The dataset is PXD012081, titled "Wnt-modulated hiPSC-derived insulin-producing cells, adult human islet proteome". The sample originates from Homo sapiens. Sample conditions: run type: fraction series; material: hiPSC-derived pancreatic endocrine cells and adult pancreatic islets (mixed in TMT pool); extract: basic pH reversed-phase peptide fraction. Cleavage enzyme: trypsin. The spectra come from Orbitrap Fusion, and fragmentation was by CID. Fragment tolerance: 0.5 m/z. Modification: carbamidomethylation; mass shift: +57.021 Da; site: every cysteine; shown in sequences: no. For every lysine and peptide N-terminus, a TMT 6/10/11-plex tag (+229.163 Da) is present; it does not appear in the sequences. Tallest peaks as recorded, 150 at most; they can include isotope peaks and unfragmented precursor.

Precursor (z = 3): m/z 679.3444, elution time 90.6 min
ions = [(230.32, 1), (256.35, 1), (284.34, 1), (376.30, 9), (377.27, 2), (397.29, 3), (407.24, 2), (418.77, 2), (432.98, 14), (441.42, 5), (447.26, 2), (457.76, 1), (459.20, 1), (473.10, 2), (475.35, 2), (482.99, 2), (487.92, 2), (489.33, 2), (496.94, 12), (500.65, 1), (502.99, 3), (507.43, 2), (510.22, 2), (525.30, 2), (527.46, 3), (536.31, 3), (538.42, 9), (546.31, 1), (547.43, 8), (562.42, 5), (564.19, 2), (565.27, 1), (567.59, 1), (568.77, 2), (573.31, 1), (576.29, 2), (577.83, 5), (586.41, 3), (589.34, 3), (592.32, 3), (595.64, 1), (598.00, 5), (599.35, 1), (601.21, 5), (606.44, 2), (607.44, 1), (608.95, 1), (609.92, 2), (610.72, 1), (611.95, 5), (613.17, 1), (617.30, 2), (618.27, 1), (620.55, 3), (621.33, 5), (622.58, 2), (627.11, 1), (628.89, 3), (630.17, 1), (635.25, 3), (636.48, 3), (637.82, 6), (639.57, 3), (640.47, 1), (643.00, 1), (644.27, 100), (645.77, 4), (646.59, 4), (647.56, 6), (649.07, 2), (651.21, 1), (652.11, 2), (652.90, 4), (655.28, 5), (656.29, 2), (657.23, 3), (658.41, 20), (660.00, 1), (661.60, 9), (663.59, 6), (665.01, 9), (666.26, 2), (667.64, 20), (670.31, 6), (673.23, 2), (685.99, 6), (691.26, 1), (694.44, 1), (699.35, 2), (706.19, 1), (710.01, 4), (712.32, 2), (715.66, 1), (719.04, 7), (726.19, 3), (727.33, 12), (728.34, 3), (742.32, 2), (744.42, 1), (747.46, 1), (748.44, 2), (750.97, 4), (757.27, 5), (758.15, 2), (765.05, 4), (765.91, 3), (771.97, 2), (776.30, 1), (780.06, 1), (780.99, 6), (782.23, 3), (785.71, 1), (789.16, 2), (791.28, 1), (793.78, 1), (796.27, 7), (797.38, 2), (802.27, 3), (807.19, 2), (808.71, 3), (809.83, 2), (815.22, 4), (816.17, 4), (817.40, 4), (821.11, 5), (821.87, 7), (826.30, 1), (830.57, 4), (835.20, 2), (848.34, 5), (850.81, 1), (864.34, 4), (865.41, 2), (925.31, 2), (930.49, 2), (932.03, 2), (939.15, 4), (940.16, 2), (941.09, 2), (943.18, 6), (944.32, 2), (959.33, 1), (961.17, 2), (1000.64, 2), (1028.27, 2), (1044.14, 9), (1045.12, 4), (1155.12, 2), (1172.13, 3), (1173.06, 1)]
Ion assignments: {"665.01": "y5", "796.27": "y6", "943.18": "y7", "1044.14": "y8", "727.33": "b5", "864.34": "b6", "432.98": "b6++", "496.94": "b7++", "538.42": "b8-H2O++", "728.34": "b5 13C", "797.38": "y6 13C", "865.41": "b6 13C", "944.32": "y7 13C", "1045.12": "y8 13C"}
Peptide: ALIAEHQTFMEEMTR, 99%
Modified residues: only the fixed ones
Elemental formula: C85[13C]4H143N22[15N]O27S2
Calculated mass: 2035.0070 Da
Precursor error: +2.2 ppm
Backbone bonds with an ion: 6 of 14
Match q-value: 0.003